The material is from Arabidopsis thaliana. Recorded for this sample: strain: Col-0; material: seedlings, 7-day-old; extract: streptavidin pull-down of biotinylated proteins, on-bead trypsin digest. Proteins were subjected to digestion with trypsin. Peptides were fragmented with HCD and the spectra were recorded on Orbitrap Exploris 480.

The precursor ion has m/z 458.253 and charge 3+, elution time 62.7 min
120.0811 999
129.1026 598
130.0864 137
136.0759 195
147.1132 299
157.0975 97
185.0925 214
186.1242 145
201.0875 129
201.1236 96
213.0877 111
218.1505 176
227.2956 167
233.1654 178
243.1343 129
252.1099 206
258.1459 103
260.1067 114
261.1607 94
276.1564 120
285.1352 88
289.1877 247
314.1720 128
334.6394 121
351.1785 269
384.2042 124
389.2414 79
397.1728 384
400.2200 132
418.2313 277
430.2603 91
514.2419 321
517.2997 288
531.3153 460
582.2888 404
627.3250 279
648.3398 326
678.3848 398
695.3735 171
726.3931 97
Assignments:
  147.1132 y_1 +K
  218.1505 y_2 +A
  289.1877 y_3 +A
  418.2313 y_4 +E
  531.3153 y_5 +L
  678.3848 y_6 +F
  186.1242 b_2 +GK
  582.2888 b_6
  695.3735 b_7 +I
  129.1026 y_1-H2O
  130.0864 y_1-NH3
  201.1236 y_2-NH3
  400.2200 y_4-H2O
  157.0975 int PS-CO
  185.0925 int PS
  201.0875 int EA
  213.0877 int PD
  233.1654 int IF-CO
  243.1343 int LE
  261.1607 int IF
  314.1720 int LEA
  397.1728 int PSPD
  120.0811 F immonium
Matches:
  GKPSPDIFLEAAK 99%
Modifications: none | Formula: C63H101N15O19 | Calculated mass: 1371.7398 Da | Backbone bonds with an ion: 8 of 12 | Neutral mass: 1371.737 Da | Order not fixed by the main ion series: G1-K2, P3-D6